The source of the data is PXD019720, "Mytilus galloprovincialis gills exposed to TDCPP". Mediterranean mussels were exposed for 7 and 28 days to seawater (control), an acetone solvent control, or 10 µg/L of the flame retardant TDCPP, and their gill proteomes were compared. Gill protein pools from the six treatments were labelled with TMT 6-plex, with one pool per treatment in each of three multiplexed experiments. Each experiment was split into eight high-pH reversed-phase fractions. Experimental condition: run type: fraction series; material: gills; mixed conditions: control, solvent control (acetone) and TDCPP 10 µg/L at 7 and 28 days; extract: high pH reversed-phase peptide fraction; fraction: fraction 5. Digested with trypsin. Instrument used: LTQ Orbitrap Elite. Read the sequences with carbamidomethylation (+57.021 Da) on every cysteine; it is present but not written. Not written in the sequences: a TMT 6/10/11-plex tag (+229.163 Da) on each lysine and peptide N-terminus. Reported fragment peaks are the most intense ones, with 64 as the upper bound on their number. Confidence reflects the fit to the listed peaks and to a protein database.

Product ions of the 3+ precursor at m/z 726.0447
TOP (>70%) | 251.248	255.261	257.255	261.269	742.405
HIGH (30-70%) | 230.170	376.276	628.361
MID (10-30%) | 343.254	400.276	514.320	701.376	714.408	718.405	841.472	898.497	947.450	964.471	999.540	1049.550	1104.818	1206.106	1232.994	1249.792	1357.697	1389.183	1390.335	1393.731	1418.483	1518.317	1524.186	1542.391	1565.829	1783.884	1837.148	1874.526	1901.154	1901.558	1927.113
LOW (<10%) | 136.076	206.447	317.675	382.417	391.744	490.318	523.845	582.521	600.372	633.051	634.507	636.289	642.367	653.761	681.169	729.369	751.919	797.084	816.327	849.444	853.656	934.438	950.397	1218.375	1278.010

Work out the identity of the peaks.
376.276 y1 | 490.318 y2 | 718.405 y4 | 849.444 y5 | 964.471 y6 | 343.254 b1 | 400.276 b2 | 514.320 b3 | 628.361 b4 | 742.405 b5 | 841.472 b6 | 898.497 b7 | 999.540 b8 | 701.376 y4-NH3 | 947.450 y6-NH3 | 714.408 a5 | 230.170 tag ion

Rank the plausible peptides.
IGNNNVGTNVDMNNNK [very strong]

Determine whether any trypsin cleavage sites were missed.
There are none.

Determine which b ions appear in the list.
b1, b2, b3, b4, b5, b6, b7 and b8.